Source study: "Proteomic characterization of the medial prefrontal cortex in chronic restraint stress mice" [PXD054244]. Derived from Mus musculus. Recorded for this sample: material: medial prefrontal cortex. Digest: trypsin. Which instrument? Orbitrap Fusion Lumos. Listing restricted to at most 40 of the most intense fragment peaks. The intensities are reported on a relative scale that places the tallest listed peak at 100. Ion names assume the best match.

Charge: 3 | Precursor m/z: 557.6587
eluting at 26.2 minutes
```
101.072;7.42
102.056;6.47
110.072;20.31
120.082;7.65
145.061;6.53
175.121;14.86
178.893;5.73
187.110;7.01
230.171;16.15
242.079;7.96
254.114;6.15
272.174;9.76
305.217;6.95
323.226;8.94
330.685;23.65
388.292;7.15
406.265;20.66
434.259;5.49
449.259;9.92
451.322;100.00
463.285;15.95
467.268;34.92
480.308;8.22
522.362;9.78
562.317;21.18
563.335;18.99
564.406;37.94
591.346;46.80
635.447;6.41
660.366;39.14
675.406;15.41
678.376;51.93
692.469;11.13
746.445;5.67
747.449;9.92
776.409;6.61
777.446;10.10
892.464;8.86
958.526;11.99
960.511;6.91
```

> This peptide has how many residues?
Residues: 11.

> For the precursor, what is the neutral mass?
Neutral mass: 1669.954 Da; formula: (m/z − 1.00728) × 3.

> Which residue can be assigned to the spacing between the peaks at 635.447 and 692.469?
They sit 57.022 apart, and that matches glycine (G) (residue mass 57.021).

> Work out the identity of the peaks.
y1 at 451.322; y2 at 564.406; y3 at 635.447; y4 at 692.469; b1 at 406.265; b2 at 463.285; b3 at 591.346; b4 at 678.376; b5 at 777.446; b6 at 892.464; b4-H2O at 660.366; internal SG at 145.061; internal SV at 187.110; immonium Q at 101.072; intact tag at 305.217

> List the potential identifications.
[TMTpro]-TGQSVDSGAIK[TMTpro]
Reliability: almost certain